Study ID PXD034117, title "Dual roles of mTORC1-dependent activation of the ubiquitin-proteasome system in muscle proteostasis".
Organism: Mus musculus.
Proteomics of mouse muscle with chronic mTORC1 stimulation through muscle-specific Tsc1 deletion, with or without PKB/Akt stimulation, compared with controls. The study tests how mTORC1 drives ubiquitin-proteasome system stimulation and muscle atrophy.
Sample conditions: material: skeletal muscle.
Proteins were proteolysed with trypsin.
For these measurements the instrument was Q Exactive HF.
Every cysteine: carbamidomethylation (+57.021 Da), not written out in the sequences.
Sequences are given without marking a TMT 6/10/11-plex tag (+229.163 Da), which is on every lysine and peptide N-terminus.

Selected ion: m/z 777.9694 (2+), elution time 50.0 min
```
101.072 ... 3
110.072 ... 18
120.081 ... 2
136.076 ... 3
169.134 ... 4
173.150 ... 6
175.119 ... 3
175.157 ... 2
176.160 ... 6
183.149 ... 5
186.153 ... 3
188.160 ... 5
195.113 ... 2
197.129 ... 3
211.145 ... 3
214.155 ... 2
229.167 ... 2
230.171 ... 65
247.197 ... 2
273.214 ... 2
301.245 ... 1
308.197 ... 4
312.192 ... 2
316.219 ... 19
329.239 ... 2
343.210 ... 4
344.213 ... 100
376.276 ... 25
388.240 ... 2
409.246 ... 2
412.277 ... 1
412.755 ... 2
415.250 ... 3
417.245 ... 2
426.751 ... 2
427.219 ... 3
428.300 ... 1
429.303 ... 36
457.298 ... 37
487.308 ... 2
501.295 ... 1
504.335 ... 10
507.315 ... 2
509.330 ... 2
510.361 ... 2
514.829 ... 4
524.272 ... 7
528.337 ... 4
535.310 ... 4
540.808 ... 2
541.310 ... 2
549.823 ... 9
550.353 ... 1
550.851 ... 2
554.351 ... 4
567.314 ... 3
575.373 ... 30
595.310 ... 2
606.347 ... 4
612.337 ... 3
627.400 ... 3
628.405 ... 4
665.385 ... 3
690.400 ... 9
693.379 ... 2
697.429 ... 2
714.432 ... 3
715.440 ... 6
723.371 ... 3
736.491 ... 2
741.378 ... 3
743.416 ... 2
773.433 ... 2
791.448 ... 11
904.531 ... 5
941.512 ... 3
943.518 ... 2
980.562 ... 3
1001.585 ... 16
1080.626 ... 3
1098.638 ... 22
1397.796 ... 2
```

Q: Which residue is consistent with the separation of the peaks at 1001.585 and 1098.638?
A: With a residue mass of 97.053, proline (P) matches the gap of 97.053.

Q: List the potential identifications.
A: NLPPLTDAQK [0.99]

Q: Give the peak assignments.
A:
- 376.276: y1
- 504.335: y2
- 575.373: y3
- 690.400: y4
- 791.448: y5
- 904.531: y6
- 1001.585: y7
- 501.295: y7 2+
- 1098.638: y8
- 549.823: y8 2+
- 344.213: b1
- 457.298: b2
- 554.351: b3
- 980.562: b7
- 487.308: y2-NH3
- 773.433: y5-H2O
- 1080.626: y8-H2O
- 541.310: y8-NH3 2+
- 316.219: a1
- 429.303: a2
- 183.149: int. LP-CO
- 195.113: int. PP
- 211.145: int. LP
- 308.197: int. LPP
- 312.192: int. PLT
- 409.246: int. PPLT
- 427.219: int. PLTD
- 524.272: int. PPLTD
- 595.310: int. PPLTDA
- 101.072: immonium Q
- 230.171: cleaved tag